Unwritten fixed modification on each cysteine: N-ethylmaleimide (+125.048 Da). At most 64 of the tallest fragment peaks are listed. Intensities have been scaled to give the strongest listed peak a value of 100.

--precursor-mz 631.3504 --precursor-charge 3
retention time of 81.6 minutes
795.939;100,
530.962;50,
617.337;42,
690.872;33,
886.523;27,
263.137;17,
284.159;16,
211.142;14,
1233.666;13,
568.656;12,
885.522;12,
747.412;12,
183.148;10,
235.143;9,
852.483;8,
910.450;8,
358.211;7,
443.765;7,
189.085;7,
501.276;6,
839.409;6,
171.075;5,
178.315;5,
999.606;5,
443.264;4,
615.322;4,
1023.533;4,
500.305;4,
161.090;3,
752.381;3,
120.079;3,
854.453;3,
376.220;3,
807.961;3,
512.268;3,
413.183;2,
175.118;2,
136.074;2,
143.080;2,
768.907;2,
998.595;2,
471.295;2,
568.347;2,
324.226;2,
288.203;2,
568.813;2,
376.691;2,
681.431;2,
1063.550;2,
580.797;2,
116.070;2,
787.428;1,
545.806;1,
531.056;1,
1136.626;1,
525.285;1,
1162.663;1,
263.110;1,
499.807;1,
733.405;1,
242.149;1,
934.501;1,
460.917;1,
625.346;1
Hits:
- STLPLFPLLASHNPQTR (confidence 0.99)
Mods: none
Molecular formula: C86H138N24O24
Precursor error: -1.2 ppm
Intensity explained: 75%
Bond coverage: 13 of 16
Specificity: one end was not made by the enzyme
Residues the ladder does not order: S1-T2, P14-T16
Matched peaks:
120.079 imm F
161.090 a2+
171.075 b2-H2O+
175.118 y1+
183.148 internal LP-CO
189.085 b2+
211.142 internal LP
284.159 b3-H2O+
324.226 internal LPL
358.211 internal PLF
376.691 y6++
471.295 internal LPLF
501.276 y4+
512.268 y9++
530.962 y14+++
568.347 internal PLFPL
568.656 y15+++
568.813 y10++
615.322 y5+
617.337 y11++
625.346 precursor-H2O+++
681.431 internal PLFPLL
690.872 y12++
747.412 y13++
752.381 y6+
787.428 y14-NH3++
795.939 y14++
839.409 y7+
852.483 y15++
910.450 y8+
1023.533 y9+
1136.626 y10+
1233.666 y11+

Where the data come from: Organisms in this study: Yarrowia lipolytica and Rhodotorula toruloides. The sample: strain: IFO0880; material: cells; method: label-free data-dependent acquisition, Orbitrap Fusion Lumos. Protease used: trypsin. Frag. method: HCD.